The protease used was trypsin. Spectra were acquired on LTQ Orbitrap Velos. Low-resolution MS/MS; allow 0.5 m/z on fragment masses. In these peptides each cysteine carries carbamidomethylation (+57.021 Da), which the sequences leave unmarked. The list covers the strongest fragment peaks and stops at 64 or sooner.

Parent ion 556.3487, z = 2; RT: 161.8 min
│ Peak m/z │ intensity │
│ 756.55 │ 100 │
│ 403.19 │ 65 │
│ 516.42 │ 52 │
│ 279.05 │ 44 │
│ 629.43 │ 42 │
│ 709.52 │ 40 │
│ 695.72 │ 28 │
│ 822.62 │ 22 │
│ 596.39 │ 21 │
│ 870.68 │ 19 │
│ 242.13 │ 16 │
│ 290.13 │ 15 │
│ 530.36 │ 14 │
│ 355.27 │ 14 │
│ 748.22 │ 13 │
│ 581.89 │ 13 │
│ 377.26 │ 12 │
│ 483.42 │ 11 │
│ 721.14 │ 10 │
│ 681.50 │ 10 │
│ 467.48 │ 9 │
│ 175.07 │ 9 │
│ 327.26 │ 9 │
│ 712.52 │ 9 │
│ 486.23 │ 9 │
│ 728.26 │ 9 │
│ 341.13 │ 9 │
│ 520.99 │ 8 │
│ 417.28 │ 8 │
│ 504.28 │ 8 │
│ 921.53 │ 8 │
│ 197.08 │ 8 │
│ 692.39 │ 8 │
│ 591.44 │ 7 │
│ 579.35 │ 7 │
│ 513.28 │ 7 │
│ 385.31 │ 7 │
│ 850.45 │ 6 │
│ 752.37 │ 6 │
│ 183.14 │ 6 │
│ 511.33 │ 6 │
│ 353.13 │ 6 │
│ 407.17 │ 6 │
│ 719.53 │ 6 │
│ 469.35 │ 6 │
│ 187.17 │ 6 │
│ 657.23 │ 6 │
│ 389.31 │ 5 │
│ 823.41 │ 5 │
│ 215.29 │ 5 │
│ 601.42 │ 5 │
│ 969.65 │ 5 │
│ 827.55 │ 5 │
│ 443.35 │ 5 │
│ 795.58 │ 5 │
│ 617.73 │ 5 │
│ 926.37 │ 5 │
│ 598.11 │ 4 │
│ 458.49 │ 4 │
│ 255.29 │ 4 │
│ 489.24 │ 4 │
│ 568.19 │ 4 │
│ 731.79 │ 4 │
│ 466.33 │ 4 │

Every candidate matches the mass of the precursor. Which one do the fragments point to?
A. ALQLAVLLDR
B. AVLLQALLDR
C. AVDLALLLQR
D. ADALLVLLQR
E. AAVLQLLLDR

Answer: E (AAVLQLLLDR).

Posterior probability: 99%
Identified fragments: 175.07 -> y1; 290.13 -> y2; 403.19 -> y3; 516.42 -> y4; 629.43 -> y5; 870.68 -> y7; 969.65 -> y8; 520.99 -> y9++; 242.13 -> b3; 355.27 -> b4; 483.42 -> b5; 596.39 -> b6; 709.52 -> b7; 822.62 -> b8; 385.31 -> y3-H2O; 466.33 -> b5-NH3; 579.35 -> b6-NH3; 692.39 -> b7-NH3; 327.26 -> a4; 681.50 -> a7